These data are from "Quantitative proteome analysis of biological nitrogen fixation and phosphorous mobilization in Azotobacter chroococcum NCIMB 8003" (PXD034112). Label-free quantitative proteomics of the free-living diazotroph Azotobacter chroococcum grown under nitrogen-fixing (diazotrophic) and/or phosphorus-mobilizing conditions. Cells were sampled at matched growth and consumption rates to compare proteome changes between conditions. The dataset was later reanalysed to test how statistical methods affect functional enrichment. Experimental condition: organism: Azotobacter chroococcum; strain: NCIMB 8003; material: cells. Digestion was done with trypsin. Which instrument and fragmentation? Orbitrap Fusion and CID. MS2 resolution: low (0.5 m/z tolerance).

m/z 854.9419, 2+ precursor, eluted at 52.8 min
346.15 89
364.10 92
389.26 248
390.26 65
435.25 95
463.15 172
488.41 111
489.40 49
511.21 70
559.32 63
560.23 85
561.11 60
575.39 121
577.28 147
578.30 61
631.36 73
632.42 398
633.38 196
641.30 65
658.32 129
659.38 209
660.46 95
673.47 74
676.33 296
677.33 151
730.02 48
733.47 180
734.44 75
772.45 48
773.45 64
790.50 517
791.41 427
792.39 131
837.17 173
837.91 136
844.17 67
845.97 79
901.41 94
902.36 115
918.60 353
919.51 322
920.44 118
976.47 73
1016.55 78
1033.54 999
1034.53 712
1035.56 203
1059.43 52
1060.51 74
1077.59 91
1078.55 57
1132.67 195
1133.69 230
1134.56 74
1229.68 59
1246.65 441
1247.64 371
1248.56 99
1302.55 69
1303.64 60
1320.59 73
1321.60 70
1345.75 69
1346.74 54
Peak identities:
| m/z | ion |
|---|---|
| 389.26 | y3+ |
| 488.41 | y4+ |
| 575.39 | y5+ |
| 632.42 | y6+ |
| 733.47 | y7+ |
| 790.50 | y8+ |
| 918.60 | y9+ |
| 1033.54 | y10+ |
| 1132.67 | y11+ |
| 1246.65 | y12+ |
| 1345.75 | y13+ |
| 673.47 | y13++ |
| 364.10 | b3+ |
| 463.15 | b4+ |
| 577.28 | b5+ |
| 676.33 | b6+ |
| 976.47 | b9+ |
| 1077.59 | b10+ |
| 1134.56 | b11+ |
| 1320.59 | b13+ |
| 1016.55 | y10-NH3+ |
| 1229.68 | y12-NH3+ |
| 346.15 | b3-H2O+ |
| 559.32 | b5-H2O+ |
| 560.23 | b5-NH3+ |
| 658.32 | b6-H2O+ |
| 659.38 | b6-NH3+ |
| 901.41 | b8-H2O+ |
| 902.36 | b8-NH3+ |
| 1059.43 | b10-H2O+ |
| 1060.51 | b10-NH3+ |
| 1302.55 | b13-H2O+ |
| 435.25 | a4+ |
| 845.97 | prec-H2O++ |
| 390.26 | y3+ isotope |
| 489.40 | y4+ isotope |
| 578.30 | b5+ isotope |
| 633.38 | y6+ isotope |
| 660.46 | b6-NH3+ isotope |
| 677.33 | b6+ isotope |
| 734.44 | y7+ isotope |
| 1034.53 | y10+ isotope |
| 1078.55 | b10+ isotope |
| 1247.64 | y12+ isotope |
| 1321.60 | b13+ isotope |
| 1346.74 | y13+ isotope |
Putative peptide: FSEVNVDQGTGSVTLR
Confidence: 0.99
Theoretical neutral mass: 1707.8428 Da
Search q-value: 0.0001
Precursor neutral mass: 1707.869 Da
Stretches of unproven order: F1-E3, T14-R16